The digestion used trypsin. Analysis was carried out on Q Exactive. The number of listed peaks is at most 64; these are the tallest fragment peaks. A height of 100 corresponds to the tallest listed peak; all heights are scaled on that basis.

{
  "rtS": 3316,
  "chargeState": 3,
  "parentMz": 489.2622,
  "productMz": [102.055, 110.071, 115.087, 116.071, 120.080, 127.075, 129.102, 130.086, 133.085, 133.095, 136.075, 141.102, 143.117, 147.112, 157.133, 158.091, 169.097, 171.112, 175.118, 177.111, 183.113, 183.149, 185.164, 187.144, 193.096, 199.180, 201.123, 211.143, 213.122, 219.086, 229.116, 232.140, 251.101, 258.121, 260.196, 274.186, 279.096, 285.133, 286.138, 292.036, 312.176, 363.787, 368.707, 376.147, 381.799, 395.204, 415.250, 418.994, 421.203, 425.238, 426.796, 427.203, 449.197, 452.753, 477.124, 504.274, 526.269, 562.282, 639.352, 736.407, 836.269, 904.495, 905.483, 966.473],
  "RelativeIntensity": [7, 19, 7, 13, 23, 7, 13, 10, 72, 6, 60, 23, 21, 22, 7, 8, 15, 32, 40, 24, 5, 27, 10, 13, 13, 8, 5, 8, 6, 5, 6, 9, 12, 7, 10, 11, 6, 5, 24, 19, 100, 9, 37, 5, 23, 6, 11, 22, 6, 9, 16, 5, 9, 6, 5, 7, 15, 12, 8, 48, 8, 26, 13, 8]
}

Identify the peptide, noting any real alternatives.
IGLDYPAPIVDHR
Estimated confidence: 99%

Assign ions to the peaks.
110.07: imm H, 136.08: imm Y, 141.10: internal PA-CO, 143.12: a2, 158.09: y1-NH3, 169.10: internal PA, 171.11: b2, 175.12: y1, 183.15: internal PI-CO, 201.12: internal LD-CO, 211.14: internal PI, 229.12: internal LD, 251.10: internal DY-CO, 279.10: internal DY, 286.14: internal GLD, 312.18: y2, 368.71: y6++, 376.15: internal DYP, 425.24: internal PIVD, 427.20: y3, 452.75: y8++, 526.27: y4, 562.28: b5, 639.35: y5, 736.41: y6, 904.50: y8

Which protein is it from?
Deoxyribodipyrimidine photo-lyase (phrA, A0A0K2G6U9), residues 453 to 465.